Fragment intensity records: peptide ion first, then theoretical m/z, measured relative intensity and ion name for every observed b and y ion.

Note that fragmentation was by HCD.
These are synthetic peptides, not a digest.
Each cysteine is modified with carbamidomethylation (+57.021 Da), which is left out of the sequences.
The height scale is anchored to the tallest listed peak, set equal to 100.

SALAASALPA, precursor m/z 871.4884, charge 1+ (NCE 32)
moz = 159.076 | intensity = 13 | assignment = b2+
moz = 187.108 | intensity = 61 | assignment = y2+
moz = 272.160 | intensity = 61 | assignment = b3+
moz = 300.192 | intensity = 16 | assignment = y3+
moz = 343.198 | intensity = 100 | assignment = b4+
moz = 414.235 | intensity = 94 | assignment = b5+
moz = 501.267 | intensity = 68 | assignment = b6+
moz = 572.304 | intensity = 94 | assignment = b7+
moz = 685.388 | intensity = 26 | assignment = b8+

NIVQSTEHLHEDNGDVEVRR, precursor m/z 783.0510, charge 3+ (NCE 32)
moz = 175.119 | intensity = 16 | assignment = y1+
moz = 215.648 | intensity = 2 | assignment = y3++
moz = 228.134 | intensity = 70 | assignment = b2+
moz = 327.203 | intensity = 24 | assignment = b3+
moz = 329.703 | intensity = 8 | assignment = y5++
moz = 430.288 | intensity = 4 | assignment = y3+
moz = 472.749 | intensity = 13 | assignment = y8++
moz = 530.263 | intensity = 2 | assignment = y9++
moz = 658.399 | intensity = 10 | assignment = y5+
moz = 663.313 | intensity = 12 | assignment = y11++
moz = 719.855 | intensity = 10 | assignment = y12++
moz = 788.385 | intensity = 24 | assignment = y13++
moz = 852.906 | intensity = 8 | assignment = y14++
moz = 903.430 | intensity = 24 | assignment = y15++
moz = 944.491 | intensity = 14 | assignment = y8+
moz = 946.946 | intensity = 76 | assignment = y16++
moz = 1010.975 | intensity = 63 | assignment = y17++
moz = 1060.509 | intensity = 100 | assignment = y18++

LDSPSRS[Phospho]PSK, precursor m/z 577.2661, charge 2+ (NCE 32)
moz = 147.113 | intensity = 26 | assignment = y1+
moz = 229.118 | intensity = 51 | assignment = b2+
moz = 316.150 | intensity = 11 | assignment = b3+
moz = 331.198 | intensity = 31 | assignment = y3+
moz = 419.695 | intensity = 22 | assignment = y7++
moz = 463.211 | intensity = 100 | assignment = y8++
moz = 520.724 | intensity = 11 | assignment = y9++
moz = 656.336 | intensity = 10 | assignment = b6+
moz = 838.382 | intensity = 24 | assignment = y7+
moz = 925.414 | intensity = 12 | assignment = y8+

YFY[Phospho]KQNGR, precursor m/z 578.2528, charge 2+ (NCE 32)
moz = 175.119 | intensity = 100 | assignment = y1+
moz = 232.140 | intensity = 10 | assignment = y2+
moz = 311.139 | intensity = 21 | assignment = b2+
moz = 346.183 | intensity = 19 | assignment = y3+
moz = 423.187 | intensity = 54 | assignment = y6++
moz = 474.242 | intensity = 40 | assignment = y4+
moz = 496.721 | intensity = 95 | assignment = y7++
moz = 554.169 | intensity = 20 | assignment = b3+
moz = 602.337 | intensity = 44 | assignment = y5+
moz = 682.264 | intensity = 4 | assignment = b4+
moz = 810.322 | intensity = 4 | assignment = b5+
moz = 845.367 | intensity = 77 | assignment = y6+
moz = 981.387 | intensity = 6 | assignment = b7+
moz = 992.435 | intensity = 19 | assignment = y7+

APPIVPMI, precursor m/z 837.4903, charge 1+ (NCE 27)
moz = 169.097 | intensity = 10 | assignment = b2+
moz = 263.142 | intensity = 2 | assignment = y2+
moz = 266.150 | intensity = 6 | assignment = b3+
moz = 360.195 | intensity = 19 | assignment = y3+
moz = 379.234 | intensity = 29 | assignment = b4+
moz = 459.264 | intensity = 7 | assignment = y4+
moz = 478.302 | intensity = 100 | assignment = b5+
moz = 706.396 | intensity = 3 | assignment = b7+
moz = 766.453 | intensity = 6 | assignment = y7+

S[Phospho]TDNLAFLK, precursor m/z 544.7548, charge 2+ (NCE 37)
moz = 147.113 | intensity = 100 | assignment = y1+
moz = 260.197 | intensity = 62 | assignment = y2+
moz = 407.265 | intensity = 54 | assignment = y3+
moz = 478.302 | intensity = 69 | assignment = y4+
moz = 591.386 | intensity = 31 | assignment = y5+
moz = 705.429 | intensity = 45 | assignment = y6+
moz = 820.456 | intensity = 44 | assignment = y7+
moz = 921.504 | intensity = 9 | assignment = y8+

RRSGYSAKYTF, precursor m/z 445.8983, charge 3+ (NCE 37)
moz = 157.108 | intensity = 2 | assignment = b2++
moz = 166.086 | intensity = 30 | assignment = y1+
moz = 229.135 | intensity = 2 | assignment = b4++
moz = 267.134 | intensity = 15 | assignment = y2+
moz = 310.667 | intensity = 1 | assignment = b5++
moz = 313.210 | intensity = 1 | assignment = b2+
moz = 354.183 | intensity = 11 | assignment = b6++
moz = 389.701 | intensity = 15 | assignment = b7++
moz = 453.749 | intensity = 100 | assignment = b8++
moz = 535.281 | intensity = 4 | assignment = b9++
moz = 585.804 | intensity = 1 | assignment = b10++
moz = 707.358 | intensity = 2 | assignment = b6+
moz = 716.361 | intensity = 2 | assignment = y6+
moz = 778.395 | intensity = 10 | assignment = b7+
moz = 906.490 | intensity = 4 | assignment = b8+

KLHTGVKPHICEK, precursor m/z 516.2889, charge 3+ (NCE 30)
moz = 147.113 | intensity = 18 | assignment = y1+
moz = 242.186 | intensity = 17 | assignment = b2+
moz = 276.155 | intensity = 7 | assignment = y2+
moz = 343.668 | intensity = 10 | assignment = y5++
moz = 379.245 | intensity = 15 | assignment = b3+
moz = 382.742 | intensity = 11 | assignment = b7++
moz = 392.195 | intensity = 70 | assignment = y6++
moz = 456.242 | intensity = 13 | assignment = y7++
moz = 499.798 | intensity = 6 | assignment = b9++
moz = 534.287 | intensity = 19 | assignment = y9++
moz = 549.270 | intensity = 23 | assignment = y4+
moz = 584.811 | intensity = 64 | assignment = y10++
moz = 636.383 | intensity = 23 | assignment = b6+
moz = 653.340 | intensity = 100 | assignment = y11++
moz = 686.329 | intensity = 17 | assignment = y5+
moz = 700.877 | intensity = 36 | assignment = b12++
moz = 709.882 | intensity = 60 | assignment = y12++
moz = 764.478 | intensity = 17 | assignment = b7+
moz = 783.382 | intensity = 63 | assignment = y6+
moz = 1067.567 | intensity = 11 | assignment = y9+
moz = 1168.614 | intensity = 10 | assignment = y10+

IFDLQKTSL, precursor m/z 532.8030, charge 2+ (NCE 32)
moz = 132.102 | intensity = 16 | assignment = y1+
moz = 219.134 | intensity = 21 | assignment = y2+
moz = 261.160 | intensity = 43 | assignment = b2+
moz = 320.182 | intensity = 2 | assignment = y3+
moz = 345.213 | intensity = 3 | assignment = y6++
moz = 376.187 | intensity = 73 | assignment = b3+
moz = 448.277 | intensity = 76 | assignment = y4+
moz = 467.256 | intensity = 4 | assignment = b8++
moz = 476.261 | intensity = 6 | assignment = y8++
moz = 489.271 | intensity = 4 | assignment = b4+
moz = 576.335 | intensity = 37 | assignment = y5+
moz = 617.329 | intensity = 5 | assignment = b5+
moz = 689.419 | intensity = 41 | assignment = y6+
moz = 804.446 | intensity = 100 | assignment = y7+
moz = 846.472 | intensity = 7 | assignment = b7+
moz = 933.504 | intensity = 10 | assignment = b8+
moz = 951.515 | intensity = 57 | assignment = y8+

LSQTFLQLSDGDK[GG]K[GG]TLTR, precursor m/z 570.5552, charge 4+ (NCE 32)
moz = 175.119 | intensity = 17 | assignment = y1+
moz = 201.123 | intensity = 13 | assignment = b2+
moz = 276.167 | intensity = 23 | assignment = y2+
moz = 329.182 | intensity = 6 | assignment = b3+
moz = 389.251 | intensity = 21 | assignment = y3+
moz = 430.230 | intensity = 17 | assignment = b4+
moz = 487.791 | intensity = 18 | assignment = y6++
moz = 490.298 | intensity = 50 | assignment = y4+
moz = 545.304 | intensity = 18 | assignment = y7++
moz = 573.815 | intensity = 42 | assignment = y8++
moz = 577.298 | intensity = 33 | assignment = b5+
moz = 631.328 | intensity = 37 | assignment = y9++
moz = 674.844 | intensity = 100 | assignment = y10++
moz = 690.382 | intensity = 14 | assignment = b6+
moz = 731.386 | intensity = 51 | assignment = y11++
moz = 732.436 | intensity = 35 | assignment = y5+
moz = 795.416 | intensity = 8 | assignment = y12++
moz = 818.441 | intensity = 11 | assignment = b7+
moz = 851.958 | intensity = 6 | assignment = y13++
moz = 925.492 | intensity = 4 | assignment = y14++
moz = 974.574 | intensity = 10 | assignment = y6+
moz = 976.016 | intensity = 4 | assignment = y15++
moz = 1146.623 | intensity = 11 | assignment = y8+
moz = 1261.650 | intensity = 3 | assignment = y9+
moz = 1348.682 | intensity = 7 | assignment = y10+
moz = 1461.766 | intensity = 1 | assignment = y11+

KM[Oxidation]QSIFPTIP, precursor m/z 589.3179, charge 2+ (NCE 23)
moz = 116.071 | intensity = 100 | assignment = y1+
moz = 229.155 | intensity = 11 | assignment = y2+
moz = 376.194 | intensity = 3 | assignment = b6++
moz = 424.720 | intensity = 5 | assignment = b7++
moz = 427.255 | intensity = 16 | assignment = y4+
moz = 475.244 | intensity = 17 | assignment = b8++
moz = 531.786 | intensity = 12 | assignment = b9++
moz = 574.324 | intensity = 6 | assignment = y5+
moz = 604.312 | intensity = 18 | assignment = b5+
moz = 751.381 | intensity = 42 | assignment = b6+
moz = 949.481 | intensity = 33 | assignment = b8+
moz = 1062.565 | intensity = 76 | assignment = b9+

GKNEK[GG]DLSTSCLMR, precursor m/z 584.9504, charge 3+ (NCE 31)
moz = 175.119 | intensity = 13 | assignment = y1+
moz = 186.124 | intensity = 21 | assignment = b2+
moz = 290.141 | intensity = 6 | assignment = y4++
moz = 300.167 | intensity = 5 | assignment = b3+
moz = 306.159 | intensity = 11 | assignment = y2+
moz = 333.657 | intensity = 6 | assignment = y5++
moz = 336.177 | intensity = 2 | assignment = b5++
moz = 384.181 | intensity = 5 | assignment = y6++
moz = 393.691 | intensity = 11 | assignment = b6++
moz = 419.243 | intensity = 19 | assignment = y3+
moz = 429.209 | intensity = 11 | assignment = b4+
moz = 450.233 | intensity = 11 | assignment = b7++
moz = 493.749 | intensity = 9 | assignment = b8++
moz = 544.273 | intensity = 2 | assignment = b9++
moz = 579.274 | intensity = 50 | assignment = y4+
moz = 662.821 | intensity = 4 | assignment = y10++
moz = 666.306 | intensity = 85 | assignment = y5+
moz = 671.347 | intensity = 9 | assignment = b5+
moz = 724.346 | intensity = 2 | assignment = b12++
moz = 727.342 | intensity = 5 | assignment = y11++
moz = 767.354 | intensity = 81 | assignment = y6+
moz = 784.364 | intensity = 3 | assignment = y12++
moz = 786.374 | intensity = 34 | assignment = b6+
moz = 854.386 | intensity = 100 | assignment = y7+
moz = 899.458 | intensity = 16 | assignment = b7+
moz = 967.470 | intensity = 10 | assignment = y8+
moz = 986.490 | intensity = 7 | assignment = b8+
moz = 1082.497 | intensity = 10 | assignment = y9+
moz = 1174.570 | intensity = 1 | assignment = b10+